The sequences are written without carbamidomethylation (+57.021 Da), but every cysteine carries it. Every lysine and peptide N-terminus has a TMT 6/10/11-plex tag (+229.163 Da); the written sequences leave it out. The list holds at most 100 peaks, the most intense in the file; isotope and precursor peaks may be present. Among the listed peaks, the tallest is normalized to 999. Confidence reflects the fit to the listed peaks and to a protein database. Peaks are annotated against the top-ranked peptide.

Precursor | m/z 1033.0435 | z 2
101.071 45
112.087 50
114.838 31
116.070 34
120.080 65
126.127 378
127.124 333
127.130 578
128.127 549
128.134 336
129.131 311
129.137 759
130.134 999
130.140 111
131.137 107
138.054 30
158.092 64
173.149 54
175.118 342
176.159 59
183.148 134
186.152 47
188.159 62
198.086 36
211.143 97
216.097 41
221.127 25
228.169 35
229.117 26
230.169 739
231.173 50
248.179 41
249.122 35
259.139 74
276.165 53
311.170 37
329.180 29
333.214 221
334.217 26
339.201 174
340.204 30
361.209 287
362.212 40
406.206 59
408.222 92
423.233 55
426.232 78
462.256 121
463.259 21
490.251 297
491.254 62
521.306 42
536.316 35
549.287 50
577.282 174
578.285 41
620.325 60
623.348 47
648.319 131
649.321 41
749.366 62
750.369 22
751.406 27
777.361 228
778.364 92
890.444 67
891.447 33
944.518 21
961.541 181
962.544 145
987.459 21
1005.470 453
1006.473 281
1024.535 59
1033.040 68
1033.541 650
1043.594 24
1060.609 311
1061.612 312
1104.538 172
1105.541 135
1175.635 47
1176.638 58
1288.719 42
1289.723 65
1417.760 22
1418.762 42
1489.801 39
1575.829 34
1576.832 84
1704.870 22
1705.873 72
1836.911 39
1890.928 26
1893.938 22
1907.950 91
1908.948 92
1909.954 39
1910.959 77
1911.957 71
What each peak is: immonium Q at 101.071; immonium R-NH3 at 112.087; immonium F at 120.080; reporter at 126.127; reporter at 127.124; reporter at 127.130; reporter at 128.127; reporter at 128.134; reporter at 129.131; reporter at 129.137; reporter at 130.134; reporter at 130.140; reporter at 131.137; y(1)-NH3 at 158.092; y(1) at 175.118; internal PI-CO at 183.148; internal QS-H2O at 198.086; internal PI at 211.143; internal QS at 216.097; internal FT-CO at 221.127; internal LD at 229.117; intact tag at 230.169; intact tag isotope at 231.173; internal FT at 249.122; y(2)-NH3 at 259.139; y(2) at 276.165; internal IQS-H2O at 311.170; internal IQS at 329.180; a(1) at 333.214; a(1) isotope at 334.217; internal PIQ at 339.201; internal PIQ isotope at 340.204; b(1) at 361.209; b(1) isotope at 362.212; y(3)-NH3 at 406.206; y(3) at 423.233; internal PIQS at 426.232; a(2) at 462.256; a(2) isotope at 463.259; b(2) at 490.251; b(2) isotope at 491.254; y(4) at 536.316; a(3) at 549.287; b(3) at 577.282; b(3) isotope at 578.285; a(4) at 620.325; y(5) at 623.348; b(4) at 648.319; b(4) isotope at 649.321; a(5) at 749.366; a(5) isotope at 750.369; y(6) at 751.406; b(5) at 777.361; b(5) isotope at 778.364; b(6) at 890.444; b(6) isotope at 891.447; y(8)-NH3 at 944.518; y(8) at 961.541; y(8) isotope at 962.544; b(7)-H2O at 987.459; b(7) at 1005.470; b(7) isotope at 1006.473; precursor-NH3++ at 1024.535; precursor++ at 1033.040; y(9) at 1060.609; y(9) isotope at 1061.612; b(8) at 1104.538; b(8) isotope at 1105.541; y(10) at 1175.635; y(10) isotope at 1176.638; y(11) at 1288.719; y(11) isotope at 1289.723; y(12) at 1417.760; y(14) at 1575.829; y(15) at 1704.870
Likeliest peptide: MESAELDVPIQSIFTR
Chance of being right: 99%
Modifications: only the fixed ones
Molecular formula: C88[13C]4H150N21[15N]O29S
Calculated monoisotopic mass: 2064.0764 Da
Error: -1.9 ppm
Intensity explained: 86%
Bonds covered: 14 of 15
Neutral mass: 2064.072 Da
Residues whose order the peaks leave open: P9-I10

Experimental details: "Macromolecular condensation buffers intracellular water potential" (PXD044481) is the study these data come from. The sample comes from Mus musculus. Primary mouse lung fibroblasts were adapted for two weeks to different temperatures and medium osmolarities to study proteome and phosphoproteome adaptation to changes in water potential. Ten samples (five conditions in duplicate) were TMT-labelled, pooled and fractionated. Protein digestion was performed with trypsin. Acquisition details: instrument Q Exactive, fragmentation HCD.